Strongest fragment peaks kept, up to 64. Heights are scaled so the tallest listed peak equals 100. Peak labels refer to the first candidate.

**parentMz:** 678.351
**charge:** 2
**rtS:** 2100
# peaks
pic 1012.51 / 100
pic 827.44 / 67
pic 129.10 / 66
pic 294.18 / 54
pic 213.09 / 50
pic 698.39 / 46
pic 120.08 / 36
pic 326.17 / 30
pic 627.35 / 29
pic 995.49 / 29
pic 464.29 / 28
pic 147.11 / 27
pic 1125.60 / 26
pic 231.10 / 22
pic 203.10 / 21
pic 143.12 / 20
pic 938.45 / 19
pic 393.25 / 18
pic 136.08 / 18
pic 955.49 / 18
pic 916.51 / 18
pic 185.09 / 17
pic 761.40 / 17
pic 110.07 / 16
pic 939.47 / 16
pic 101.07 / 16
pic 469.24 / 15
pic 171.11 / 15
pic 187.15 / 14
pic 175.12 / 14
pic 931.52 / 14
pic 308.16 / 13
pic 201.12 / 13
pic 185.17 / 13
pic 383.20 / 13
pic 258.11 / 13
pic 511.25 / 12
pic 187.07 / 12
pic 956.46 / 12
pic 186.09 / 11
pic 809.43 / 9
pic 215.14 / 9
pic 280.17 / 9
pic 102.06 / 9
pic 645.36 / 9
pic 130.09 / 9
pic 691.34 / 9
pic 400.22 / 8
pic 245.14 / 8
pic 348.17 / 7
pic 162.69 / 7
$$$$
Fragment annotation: 147.11 y1; 294.18 y2; 393.25 y3; 464.29 y4; 627.35 y5; 698.39 y6; 827.44 y7; 955.49 y8; 1012.51 y9; 1125.60 y10; 231.10 b2; 129.10 y1-H2O; 130.09 y1-NH3; 809.43 y7-H2O; 938.45 y8-NH3; 469.24 y8-H2O++; 995.49 y9-NH3; 213.09 b2-H2O; 326.17 b3-H2O; 383.20 b4-H2O; 511.25 b5-H2O; 102.06 a1; 203.10 a2; 143.12 internal-LG-CO; 171.11 internal-LG; 186.09 internal-GQ; 187.15 internal-TL-CO; 215.14 internal-TL; 258.11 internal-QE; 400.22 internal-TLGQ; 101.07 imm(Q); 120.08 imm(F); 136.08 imm(Y)
Leading candidate: ETLGQEAYAVFK - very strong, 99%
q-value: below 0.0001
Protein: Lysine--tRNA ligase (lysS, A0A4P6HML2)
Precursor neutral mass: 1354.687 Da
Residues whose order the peaks leave open: E1-T2

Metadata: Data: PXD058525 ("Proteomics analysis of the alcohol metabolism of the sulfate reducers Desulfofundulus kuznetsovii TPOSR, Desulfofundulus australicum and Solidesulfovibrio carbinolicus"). Recorded for this sample: material: cells; genotype: wild type; treatment: electron donor: methanol; dose: 20 mM; medium: sulfate basal medium with cobalt and vitamin B12; time: mid-exponential phase. The peptides result from digestion with trypsin. Spectra from Orbitrap Exploris 480, fragmentation method HCD.